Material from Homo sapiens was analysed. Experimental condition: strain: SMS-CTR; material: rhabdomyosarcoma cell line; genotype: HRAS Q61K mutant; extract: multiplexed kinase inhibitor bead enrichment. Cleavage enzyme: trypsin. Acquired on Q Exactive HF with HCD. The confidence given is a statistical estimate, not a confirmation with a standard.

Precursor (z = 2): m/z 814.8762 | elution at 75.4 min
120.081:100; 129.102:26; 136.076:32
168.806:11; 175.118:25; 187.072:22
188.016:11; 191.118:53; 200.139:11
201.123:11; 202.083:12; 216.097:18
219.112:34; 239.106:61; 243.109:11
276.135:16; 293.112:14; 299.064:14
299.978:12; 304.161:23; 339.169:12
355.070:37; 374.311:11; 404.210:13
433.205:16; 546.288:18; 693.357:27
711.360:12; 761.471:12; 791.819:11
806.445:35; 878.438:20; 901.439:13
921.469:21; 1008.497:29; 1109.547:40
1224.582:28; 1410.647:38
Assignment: FAGEDTSDLFLEER, almost certain
Modified residues: none
Elemental formula: C71H105N17O27
Calculated mass: 1627.7366 Da
Precursor mass error: +0.8 ppm
Matched intensity: 58%
Bonds covered: 12 of 13
Source protein: Exportin-1 (XPO1, O14980)
Species: Homo sapiens
Specificity: one end was not made by the enzyme
Stretches of unproven order: F1-A2
Identified fragments: [(175.118, "y1 +R"), (304.161, "y2 +E"), (433.205, "y3 +E"), (546.288, "y4 +L"), (693.357, "y5 +F"), (806.445, "y6 +L"), (921.469, "y7 +D"), (1008.497, "y8 +S"), (1109.547, "y9 +T"), (1224.582, "y10 +D"), (1410.647, "y12 +GE"), (219.112, "b2 +FA"), (276.135, "b3 +G"), (191.118, "a2"), (187.072, "GE internal"), (120.081, "immonium F")]